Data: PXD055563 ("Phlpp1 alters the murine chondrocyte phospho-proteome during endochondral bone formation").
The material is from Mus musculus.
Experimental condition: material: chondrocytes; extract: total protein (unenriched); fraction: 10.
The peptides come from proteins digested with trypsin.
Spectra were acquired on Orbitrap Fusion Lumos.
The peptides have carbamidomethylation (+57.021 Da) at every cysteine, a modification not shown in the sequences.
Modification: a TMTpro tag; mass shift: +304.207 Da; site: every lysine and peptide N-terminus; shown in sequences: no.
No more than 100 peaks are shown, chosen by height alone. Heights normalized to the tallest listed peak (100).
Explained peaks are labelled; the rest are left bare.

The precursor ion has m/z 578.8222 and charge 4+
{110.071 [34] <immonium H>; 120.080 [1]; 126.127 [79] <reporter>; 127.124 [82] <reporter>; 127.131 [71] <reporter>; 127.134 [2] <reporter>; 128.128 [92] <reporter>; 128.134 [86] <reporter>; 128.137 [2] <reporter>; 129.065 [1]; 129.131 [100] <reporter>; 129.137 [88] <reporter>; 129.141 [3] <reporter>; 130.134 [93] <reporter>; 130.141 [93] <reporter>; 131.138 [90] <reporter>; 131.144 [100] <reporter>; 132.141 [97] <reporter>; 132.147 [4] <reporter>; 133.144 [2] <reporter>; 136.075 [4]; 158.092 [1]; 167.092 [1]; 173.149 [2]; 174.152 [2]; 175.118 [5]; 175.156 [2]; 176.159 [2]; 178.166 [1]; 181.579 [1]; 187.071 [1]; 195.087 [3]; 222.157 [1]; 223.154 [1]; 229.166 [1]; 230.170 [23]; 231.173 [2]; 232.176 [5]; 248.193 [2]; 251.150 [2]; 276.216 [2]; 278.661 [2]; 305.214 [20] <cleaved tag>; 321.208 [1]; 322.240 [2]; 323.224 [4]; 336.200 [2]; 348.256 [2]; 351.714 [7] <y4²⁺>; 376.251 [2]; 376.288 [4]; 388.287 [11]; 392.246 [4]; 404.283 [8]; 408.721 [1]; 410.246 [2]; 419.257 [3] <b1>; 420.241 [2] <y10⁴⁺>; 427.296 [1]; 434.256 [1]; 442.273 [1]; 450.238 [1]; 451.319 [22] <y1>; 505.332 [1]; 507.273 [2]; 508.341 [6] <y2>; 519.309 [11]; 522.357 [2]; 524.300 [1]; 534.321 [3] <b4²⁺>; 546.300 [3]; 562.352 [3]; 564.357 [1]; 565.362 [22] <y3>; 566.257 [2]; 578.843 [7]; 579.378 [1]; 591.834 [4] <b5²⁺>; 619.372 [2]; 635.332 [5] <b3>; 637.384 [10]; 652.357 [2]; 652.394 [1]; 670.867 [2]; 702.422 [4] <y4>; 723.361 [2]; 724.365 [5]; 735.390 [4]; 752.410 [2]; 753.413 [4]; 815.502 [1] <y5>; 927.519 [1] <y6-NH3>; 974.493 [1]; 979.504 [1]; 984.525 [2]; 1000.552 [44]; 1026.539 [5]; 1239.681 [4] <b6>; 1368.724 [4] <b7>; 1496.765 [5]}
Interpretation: NTDKN(deam)GEELHGGK (firm, 99%)
Modifications: deamidation on N5 | Chemical formula: C80[13C]21H165N21[15N]6O33 | Theoretical neutral mass: 2311.2590 Da | Bond coverage: 11 of 12 | Protein match: Vacuolar protein sorting-associated protein 35 (Vps35, Q9EQH3) | Position in protein: 682-694 | Organism: Mus musculus | Neutral mass: 2311.260 Da